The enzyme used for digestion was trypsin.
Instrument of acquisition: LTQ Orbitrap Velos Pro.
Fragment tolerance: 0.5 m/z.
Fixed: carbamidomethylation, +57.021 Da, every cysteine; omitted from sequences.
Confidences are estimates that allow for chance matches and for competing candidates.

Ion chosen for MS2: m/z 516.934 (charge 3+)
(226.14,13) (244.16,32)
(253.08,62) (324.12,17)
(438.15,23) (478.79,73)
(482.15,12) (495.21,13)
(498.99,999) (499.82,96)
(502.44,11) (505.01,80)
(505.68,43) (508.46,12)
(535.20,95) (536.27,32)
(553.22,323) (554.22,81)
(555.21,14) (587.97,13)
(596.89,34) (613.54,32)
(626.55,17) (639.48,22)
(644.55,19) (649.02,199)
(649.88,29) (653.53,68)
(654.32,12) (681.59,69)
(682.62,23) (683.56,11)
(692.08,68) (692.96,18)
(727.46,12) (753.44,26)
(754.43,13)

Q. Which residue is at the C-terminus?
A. K (lysine).

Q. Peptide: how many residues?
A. Residues: 13.

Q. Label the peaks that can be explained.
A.
mz,ion
244.16,y2
498.99,y8(2+)
613.54,y10(2+)
649.02,y11(2+)
253.08,b2
438.15,b4
553.22,b5
596.89,b10(2+)
653.53,b11(2+)
535.20,b5-18
536.27,b5-18 isotope
554.22,b5 isotope

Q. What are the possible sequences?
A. DHANDLRPSWLPK (confidence 99%)